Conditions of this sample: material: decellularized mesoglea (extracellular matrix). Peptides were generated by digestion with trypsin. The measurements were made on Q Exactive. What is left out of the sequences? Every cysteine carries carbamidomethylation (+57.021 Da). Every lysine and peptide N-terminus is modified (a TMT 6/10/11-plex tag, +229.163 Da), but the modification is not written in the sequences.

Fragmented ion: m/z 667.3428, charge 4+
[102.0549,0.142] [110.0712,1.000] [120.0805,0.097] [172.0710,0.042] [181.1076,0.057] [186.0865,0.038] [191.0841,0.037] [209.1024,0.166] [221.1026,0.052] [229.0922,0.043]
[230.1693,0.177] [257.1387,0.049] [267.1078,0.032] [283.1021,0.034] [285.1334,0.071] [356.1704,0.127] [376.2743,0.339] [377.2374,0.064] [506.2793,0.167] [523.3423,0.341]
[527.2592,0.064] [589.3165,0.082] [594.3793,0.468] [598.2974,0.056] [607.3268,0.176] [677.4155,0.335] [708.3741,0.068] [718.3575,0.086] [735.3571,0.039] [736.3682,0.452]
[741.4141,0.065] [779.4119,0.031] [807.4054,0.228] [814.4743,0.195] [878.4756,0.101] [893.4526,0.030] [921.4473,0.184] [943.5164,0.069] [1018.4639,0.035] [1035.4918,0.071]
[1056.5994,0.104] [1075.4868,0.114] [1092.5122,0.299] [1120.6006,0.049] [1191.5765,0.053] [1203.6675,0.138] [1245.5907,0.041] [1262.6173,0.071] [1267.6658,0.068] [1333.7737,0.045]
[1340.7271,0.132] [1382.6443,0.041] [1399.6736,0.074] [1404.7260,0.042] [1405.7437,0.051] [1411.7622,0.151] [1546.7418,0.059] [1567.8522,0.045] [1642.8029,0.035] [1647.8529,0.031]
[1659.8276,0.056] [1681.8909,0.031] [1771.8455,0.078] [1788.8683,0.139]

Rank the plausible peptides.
{"FETEANNGVAHFLEHM[+15.9949]AFK": "99%"}

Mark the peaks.
imm E (102.0549), imm H (110.0712), imm F (120.0805), internal NG (172.0710), internal AH-CO (181.1076), internal AN (186.0865), internal AH (209.1024), internal NN (229.0922), whole tag (230.1693), internal HF-CO (257.1387), internal EH (267.1078), internal HF (285.1334), internal AHF (356.1704), y1 (376.2743), b1 (377.2374), b2 (506.2793), y2 (523.3423), internal HFLE (527.2592), b3-H2O (589.3165), y3 (594.3793), b3 (607.3268), y4-CH4SO (677.4155), a4 (708.3741), b4-H2O (718.3575), b4 (736.3682), y4 (741.4141), y11-NH3^2 (779.4119), b5 (807.4054), y5-CH4SO (814.4743), y5 (878.4756), a6 (893.4526), b6 (921.4473), y6-CH4SO (943.5164), b7-NH3 (1018.4639), b7 (1035.4918), y7-CH4SO (1056.5994), b8-NH3 (1075.4868), b8 (1092.5122), y7 (1120.6006), b9 (1191.5765), y8-CH4SO (1203.6675), b10-NH3 (1245.5907), b10 (1262.6173), y8 (1267.6658), y9-CH4SO (1340.7271), b11-NH3 (1382.6443), b11 (1399.6736), y9 (1404.7260), y10-CH4SO (1411.7622), b12 (1546.7418), y12-CH4SO (1567.8522), b13-NH3 (1642.8029), b13 (1659.8276), y13-CH4SO (1681.8909), b14-NH3 (1771.8455), b14 (1788.8683)

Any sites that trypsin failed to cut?
It has none.

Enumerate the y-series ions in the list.
y1, y2, y3, y4, y5, y7, y8 and y9.